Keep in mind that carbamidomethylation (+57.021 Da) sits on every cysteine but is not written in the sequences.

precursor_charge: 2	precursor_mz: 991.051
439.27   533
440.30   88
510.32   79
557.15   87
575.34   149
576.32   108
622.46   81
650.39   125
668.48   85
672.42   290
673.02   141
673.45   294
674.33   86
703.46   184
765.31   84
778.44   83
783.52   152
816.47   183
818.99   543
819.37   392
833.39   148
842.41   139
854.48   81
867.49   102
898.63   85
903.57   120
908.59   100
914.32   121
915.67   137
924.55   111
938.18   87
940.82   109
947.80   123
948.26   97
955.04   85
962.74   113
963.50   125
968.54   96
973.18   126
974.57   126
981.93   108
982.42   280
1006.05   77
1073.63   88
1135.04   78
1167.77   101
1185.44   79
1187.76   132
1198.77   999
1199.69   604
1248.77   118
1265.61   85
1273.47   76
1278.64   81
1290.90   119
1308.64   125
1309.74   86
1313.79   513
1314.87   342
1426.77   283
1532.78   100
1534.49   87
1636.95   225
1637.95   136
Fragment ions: {"575.34": "y5", "703.46": "y6 +K", "816.47": "y7 +I", "915.67": "y8 +V", "1198.77": "y11 +PSV", "1313.79": "y12 +D", "1426.77": "y13 +I", "1636.95": "y15 +PL", "818.99": "y15²⁺", "854.48": "y16²⁺ +A", "668.48": "b7", "783.52": "b8 +D", "1278.64": "b13", "650.39": "b7-H2O", "765.31": "b8-H2O", "982.42": "p-H2O²⁺", "1199.69": "y11 iso1", "1314.87": "y12 iso1", "1637.95": "y15 iso1"}
Candidate sequences:
1) DASAPLIDPSVVIKPSPFK: near certain
Modifications: none
Elemental formula: C92H149N21O27
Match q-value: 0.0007
Taxon: Prymnesium parvum
Precursor neutral mass: 1980.087 Da

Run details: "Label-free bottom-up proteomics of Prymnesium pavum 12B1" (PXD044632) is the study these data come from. Organism(s): Prymnesium parvum. Conditions of this sample: strain: 12B1; material: lyophilized cell pellet; extract: tryptic peptides (urea/SDS lysate). Peptides were produced with trypsin as the protease. Which instrument and fragmentation? Orbitrap Fusion and CID. MS2 resolution: low (0.5 m/z tolerance).